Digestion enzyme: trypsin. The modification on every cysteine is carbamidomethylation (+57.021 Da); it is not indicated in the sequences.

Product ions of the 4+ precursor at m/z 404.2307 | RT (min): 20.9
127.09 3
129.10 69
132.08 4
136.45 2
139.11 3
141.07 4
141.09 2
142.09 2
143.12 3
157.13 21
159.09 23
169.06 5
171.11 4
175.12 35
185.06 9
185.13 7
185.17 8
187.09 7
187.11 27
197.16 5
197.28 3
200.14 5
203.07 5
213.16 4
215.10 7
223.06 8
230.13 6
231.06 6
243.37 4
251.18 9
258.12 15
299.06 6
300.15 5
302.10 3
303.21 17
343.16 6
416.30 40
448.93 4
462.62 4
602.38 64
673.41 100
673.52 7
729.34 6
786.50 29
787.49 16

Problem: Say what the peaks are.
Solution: 175.12 y1+, 303.21 y2+, 416.30 y3+, 602.38 y4+, 673.41 y5+, 786.50 y6+, 200.14 b2+, 729.34 b7+, 143.12 int. GL-CO, 157.13 int. IA-CO, 171.11 int. GL, 185.13 int. IA, 185.17 int. VI-CO, 187.11 int. DV-CO, 203.07 int. DD-CO, 213.16 int. VI, 215.10 int. DV, 230.13 int. AW-CO, 231.06 int. DD, 258.12 int. AW, 300.15 int. EGL, 159.09 immonium W, 787.49 y6+ M+1

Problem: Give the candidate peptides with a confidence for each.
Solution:
* AKEGLDDVIAWIKR	firm, 99%

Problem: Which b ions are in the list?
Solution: b2 and b7.

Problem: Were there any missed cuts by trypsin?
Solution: 2 left uncut: after K2 and K13.

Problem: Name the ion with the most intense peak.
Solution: The peak at m/z 673.41 comes from y5+, that is, the last 5 residues (AWIKR), charge 1+.

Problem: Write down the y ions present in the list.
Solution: y1, y2, y3, y4, y5 and y6.